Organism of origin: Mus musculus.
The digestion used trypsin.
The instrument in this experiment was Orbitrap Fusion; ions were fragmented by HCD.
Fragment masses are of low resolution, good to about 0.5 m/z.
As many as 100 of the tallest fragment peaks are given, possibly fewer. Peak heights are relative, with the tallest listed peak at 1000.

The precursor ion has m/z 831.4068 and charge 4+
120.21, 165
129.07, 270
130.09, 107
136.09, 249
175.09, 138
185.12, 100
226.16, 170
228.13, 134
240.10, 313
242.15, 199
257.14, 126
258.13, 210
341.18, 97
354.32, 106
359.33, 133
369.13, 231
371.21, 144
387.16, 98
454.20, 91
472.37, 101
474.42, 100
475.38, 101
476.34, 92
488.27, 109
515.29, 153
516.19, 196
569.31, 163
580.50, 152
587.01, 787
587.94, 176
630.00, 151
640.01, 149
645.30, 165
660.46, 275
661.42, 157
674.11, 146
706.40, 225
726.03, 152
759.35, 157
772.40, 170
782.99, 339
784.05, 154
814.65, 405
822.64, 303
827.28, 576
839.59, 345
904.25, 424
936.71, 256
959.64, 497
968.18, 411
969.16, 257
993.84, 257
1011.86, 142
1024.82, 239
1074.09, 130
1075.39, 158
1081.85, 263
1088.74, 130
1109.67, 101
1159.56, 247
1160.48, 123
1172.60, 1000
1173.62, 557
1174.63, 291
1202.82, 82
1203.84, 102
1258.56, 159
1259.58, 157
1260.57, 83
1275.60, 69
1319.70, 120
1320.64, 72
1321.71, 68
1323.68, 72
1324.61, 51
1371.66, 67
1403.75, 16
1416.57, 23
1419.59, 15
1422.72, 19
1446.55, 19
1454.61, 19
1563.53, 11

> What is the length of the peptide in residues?
Its length is 27 residues.

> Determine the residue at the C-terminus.
Lysine, symbol K.

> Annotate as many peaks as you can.
120.21 immonium F; 129.07 y1-H2O or b2^2; 240.10 b2-NH3; 257.14 b2; 369.13 b3-NH3; 474.42 y8^2; 475.38 y4; 515.29 b4-H2O or b8-H2O^2; 516.19 b4-NH3; 587.01 y10^2; 645.30 b5-NH3; 660.46 y11^2; 726.03 y12^2; 759.35 b12^2 or y19^3; 772.40 b6-H2O; 782.99 y13^2; 814.65 b13-H2O^2; 827.28 prec-H2O^4; 839.59 y14^2; 904.25 y15^2; 968.18 y16^2; 1024.82 y17^2; 1074.09 y18^2; 1075.39 y9; 1159.56 b9-NH3; 1160.48 b9-NH3 iso1; 1172.60 y10; 1173.62 y10 iso1; 1275.60 b10; 1319.70 y11; 1320.64 y11 iso1; 1371.66 b11-NH3

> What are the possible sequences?
QQEFEQKEEVLQELNMFPQLDDEATRK, confident, 99%

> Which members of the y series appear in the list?
y4, y8, y9, y10, y11, y12, y13, y14, y15, y16, y17 and y18.

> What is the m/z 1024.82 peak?
The ion at m/z 1024.82 is y17^2, corresponding to the last 17 residues (LQELNMFPQLDDEATRK), charge 2+.

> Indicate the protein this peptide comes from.
Guanine nucleotide-binding protein-like 3-like protein (Gnl3l, Q6PGG6), residues 89 to 115.

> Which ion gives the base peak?
You are looking at y10 at m/z 1172.60, which corresponds to the last 10 residues (PQLDDEATRK), charge 1+.